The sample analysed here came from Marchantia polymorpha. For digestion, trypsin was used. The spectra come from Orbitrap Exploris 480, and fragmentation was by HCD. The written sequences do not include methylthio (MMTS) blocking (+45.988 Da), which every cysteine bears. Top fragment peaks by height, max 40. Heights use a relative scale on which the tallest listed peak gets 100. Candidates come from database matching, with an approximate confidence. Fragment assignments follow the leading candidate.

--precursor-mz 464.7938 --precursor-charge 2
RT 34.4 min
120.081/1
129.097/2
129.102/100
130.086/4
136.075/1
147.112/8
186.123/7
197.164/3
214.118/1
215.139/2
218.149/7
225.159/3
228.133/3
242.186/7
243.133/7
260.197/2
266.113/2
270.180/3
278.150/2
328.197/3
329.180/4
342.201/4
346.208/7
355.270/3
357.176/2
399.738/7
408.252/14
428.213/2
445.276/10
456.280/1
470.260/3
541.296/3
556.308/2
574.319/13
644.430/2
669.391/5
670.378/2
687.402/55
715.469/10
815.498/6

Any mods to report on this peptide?
No, there is none to report.

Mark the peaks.
129.10  y1-H2O
130.09  y1-NH3
147.11  y1
215.14  internal-LE-CO
218.15  y2
225.16  b2-NH3
228.13  internal-VQ
242.19  b2
243.13  internal-LE
328.20  y3-H2O
329.18  y3-NH3
342.20  internal-LEV
346.21  y3
355.27  b3
357.18  internal-EVQ
399.74  y7-NH3^2+
408.25  y7^2+
428.21  internal-EVQA
445.28  y4
456.28  prec-NH3^2+
470.26  internal-LEVQ
556.31  y5-H2O
574.32  y5
669.39  y6-H2O
670.38  y6-NH3
687.40  y6
815.50  y7

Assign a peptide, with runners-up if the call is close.
LKLEVQAK, near certain, 99%

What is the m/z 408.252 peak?
Peak at m/z 408.252, assigned y7^2+: the last 7 residues (KLEVQAK), charge 2+.

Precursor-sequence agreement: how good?
Taking 464.7949 as the calculated m/z, the error equals -2.4 ppm.